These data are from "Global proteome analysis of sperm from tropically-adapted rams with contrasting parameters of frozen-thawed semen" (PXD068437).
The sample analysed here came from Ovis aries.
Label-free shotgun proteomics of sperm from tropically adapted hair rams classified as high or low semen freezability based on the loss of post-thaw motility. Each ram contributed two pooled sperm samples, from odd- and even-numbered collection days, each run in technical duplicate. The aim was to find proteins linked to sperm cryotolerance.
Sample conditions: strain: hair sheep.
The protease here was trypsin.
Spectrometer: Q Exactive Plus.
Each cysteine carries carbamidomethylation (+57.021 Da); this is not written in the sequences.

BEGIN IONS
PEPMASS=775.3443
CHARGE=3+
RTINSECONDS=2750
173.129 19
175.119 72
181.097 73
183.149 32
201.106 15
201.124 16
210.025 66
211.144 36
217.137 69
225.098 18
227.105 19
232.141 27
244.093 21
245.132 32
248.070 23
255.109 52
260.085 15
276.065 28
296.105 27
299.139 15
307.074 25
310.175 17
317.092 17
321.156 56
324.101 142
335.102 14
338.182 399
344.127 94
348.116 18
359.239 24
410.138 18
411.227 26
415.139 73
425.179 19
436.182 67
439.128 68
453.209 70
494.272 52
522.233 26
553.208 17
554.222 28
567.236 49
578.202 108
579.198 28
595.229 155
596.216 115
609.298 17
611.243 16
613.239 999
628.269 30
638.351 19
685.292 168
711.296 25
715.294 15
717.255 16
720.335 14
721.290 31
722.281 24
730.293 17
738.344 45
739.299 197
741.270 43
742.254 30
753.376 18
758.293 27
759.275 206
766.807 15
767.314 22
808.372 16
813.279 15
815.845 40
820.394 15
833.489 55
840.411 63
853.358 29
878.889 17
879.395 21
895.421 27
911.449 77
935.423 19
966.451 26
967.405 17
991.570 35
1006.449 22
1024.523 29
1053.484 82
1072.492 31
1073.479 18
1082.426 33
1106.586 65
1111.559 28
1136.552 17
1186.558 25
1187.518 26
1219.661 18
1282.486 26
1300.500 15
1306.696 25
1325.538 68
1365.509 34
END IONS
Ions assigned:
310.18: y2 +YK
411.23: y3 +T
638.35: y5 +NL
753.38: y6 +D
840.41: y7 +S
911.45: y8 +A
1024.52: y9 +L
1111.56: y10 +S
225.10: b2 +HS
425.18: b4 +EA
554.22: b5 +E
611.24: b6 +G
739.30: b7 +Q
967.41: b9 +PM
1082.43: b10 +D
1300.50: b12 +MS
721.29: b7-H2O
722.28: b7-NH3
1282.49: b12-H2O
Best hit: HSEAEGQPMDMSLASDNLTYK (0.90)
Modifications: none; Molecular formula: C96H150N26O37S2; Precursor error: +0.6 ppm; Matched intensity: 13%; Backbone bonds with an ion: 15 of 20